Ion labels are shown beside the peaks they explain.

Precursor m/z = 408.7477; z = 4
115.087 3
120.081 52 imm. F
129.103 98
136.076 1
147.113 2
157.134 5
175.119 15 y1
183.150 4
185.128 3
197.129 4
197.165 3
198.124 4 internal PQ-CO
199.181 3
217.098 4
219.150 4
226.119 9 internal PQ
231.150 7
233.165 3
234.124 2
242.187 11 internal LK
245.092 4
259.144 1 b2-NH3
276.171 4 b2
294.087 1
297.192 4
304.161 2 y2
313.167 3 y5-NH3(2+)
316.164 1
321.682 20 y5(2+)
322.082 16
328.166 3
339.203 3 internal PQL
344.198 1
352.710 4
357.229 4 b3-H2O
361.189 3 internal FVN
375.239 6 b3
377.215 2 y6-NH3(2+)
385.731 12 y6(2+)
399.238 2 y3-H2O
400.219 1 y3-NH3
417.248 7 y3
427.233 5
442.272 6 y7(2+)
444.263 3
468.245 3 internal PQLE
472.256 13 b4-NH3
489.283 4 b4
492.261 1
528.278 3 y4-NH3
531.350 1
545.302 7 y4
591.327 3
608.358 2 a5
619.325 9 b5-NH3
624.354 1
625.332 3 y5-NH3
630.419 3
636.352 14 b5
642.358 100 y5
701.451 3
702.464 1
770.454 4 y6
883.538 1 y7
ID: KFVNFILKPQLER 0.99
Molecular formula: C78H126N20O18; Theoretical neutral mass: 1630.9559 Da; Error: +3.5 ppm; Cleavages seen: 11 of 12; Source protein: Single Ig IL-1-related receptor (Sigirr, Q9JLZ8); Position in protein: 178-190; Species: Mus musculus

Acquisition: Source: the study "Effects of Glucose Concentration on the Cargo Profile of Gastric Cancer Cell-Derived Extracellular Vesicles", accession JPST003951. Sample origin: Mus musculus. Proteolytic enzyme: trypsin. MS/MS acquired on Q Exactive.